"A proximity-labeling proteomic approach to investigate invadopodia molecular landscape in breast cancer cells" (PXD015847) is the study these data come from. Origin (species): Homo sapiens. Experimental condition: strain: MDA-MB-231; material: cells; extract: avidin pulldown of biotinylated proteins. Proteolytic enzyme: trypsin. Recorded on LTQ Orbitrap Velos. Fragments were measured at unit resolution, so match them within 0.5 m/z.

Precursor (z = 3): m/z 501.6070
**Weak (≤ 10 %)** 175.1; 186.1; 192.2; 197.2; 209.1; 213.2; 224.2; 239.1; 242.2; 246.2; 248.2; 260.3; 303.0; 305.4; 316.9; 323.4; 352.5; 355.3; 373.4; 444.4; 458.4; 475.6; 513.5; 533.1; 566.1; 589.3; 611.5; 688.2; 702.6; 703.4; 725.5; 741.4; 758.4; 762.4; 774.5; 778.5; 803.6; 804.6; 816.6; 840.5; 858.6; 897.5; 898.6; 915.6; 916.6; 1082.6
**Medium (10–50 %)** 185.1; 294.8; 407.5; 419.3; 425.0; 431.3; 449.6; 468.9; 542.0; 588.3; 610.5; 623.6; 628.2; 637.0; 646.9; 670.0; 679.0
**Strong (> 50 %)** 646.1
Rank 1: VIAHGKD(+57.02)HPTAATK
Chance of being right: 0.35
Also possible: VIAHGK(+57.02)DHPTAATK (confidence 0.25); VIAHGKDH(+57.02)PTAATK (confidence 0.10)
The fragments leave the site open.
Precursor neutral mass: 1501.799 Da
Marked peaks, assuming the first: 248.2 [y2] | 246.2 [y5++] | 588.3 [y6] | 725.5 [y7] | 513.5 [y9++] | 1082.6 [y10] | 542.0 [y10++] | 610.5 [y11++] | 407.5 [y11+++] | 646.1 [y12++] | 431.3 [y12+++] | 702.6 [y13++] | 468.9 [y13+++] | 213.2 [b2] | 778.5 [b7] | 915.6 [b8] | 458.4 [b8++] | 628.2 [b12++] | 419.3 [b12+++] | 679.0 [b13++] | 373.4 [y4-NH3] | 637.0 [y12-H2O++] | 670.0 [b13-H2O++] | 185.1 [a2] | 294.8 [y6++ or b6-H2O++] | 449.6 [y8++ or b8-H2O++] | 589.3 [y6 M+1] | 916.6 [b8 M+1]